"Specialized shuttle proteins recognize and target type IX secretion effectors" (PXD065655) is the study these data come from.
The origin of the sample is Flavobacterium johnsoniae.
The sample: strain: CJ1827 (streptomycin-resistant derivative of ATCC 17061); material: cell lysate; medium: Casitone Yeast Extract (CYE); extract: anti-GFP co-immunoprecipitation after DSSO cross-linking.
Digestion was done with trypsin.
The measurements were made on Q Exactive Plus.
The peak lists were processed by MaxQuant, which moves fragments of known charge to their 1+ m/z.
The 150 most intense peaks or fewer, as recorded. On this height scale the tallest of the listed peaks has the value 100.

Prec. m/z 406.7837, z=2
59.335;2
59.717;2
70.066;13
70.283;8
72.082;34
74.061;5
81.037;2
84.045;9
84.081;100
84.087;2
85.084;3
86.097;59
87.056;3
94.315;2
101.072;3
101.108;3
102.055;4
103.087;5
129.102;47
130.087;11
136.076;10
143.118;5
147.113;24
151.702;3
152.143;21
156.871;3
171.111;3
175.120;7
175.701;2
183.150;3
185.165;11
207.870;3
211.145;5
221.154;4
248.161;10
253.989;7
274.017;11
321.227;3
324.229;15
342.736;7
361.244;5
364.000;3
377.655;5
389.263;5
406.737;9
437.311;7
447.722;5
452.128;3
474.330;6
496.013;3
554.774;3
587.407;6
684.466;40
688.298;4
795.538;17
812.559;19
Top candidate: KPIIITK - secure
Modifications: none; Elemental formula: C39H73N9O9; Intensity explained: 62%; Bond coverage: 6 of 6; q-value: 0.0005; Measured neutral mass: 811.553 Da; Order not fixed by the main ion series: none
Ion assignments: 147.11 = y1, 248.16 = y2, 361.24 = y3, 474.33 = y4, 587.41 = y5, 684.47 = y6, 342.74 = y6 2+, 129.10 = y1-H2O, 130.09 = y1-NH3, 321.23 = b3-H2O, 101.11 = a1, 812.56 = parent, 324.23 = int PII, 437.31 = int PIII, 70.07 = immonium P, 74.06 = immonium T, 84.08 = immonium K-NH3, 86.10 = immonium L/I, 85.08 = immonium K-NH3 M+1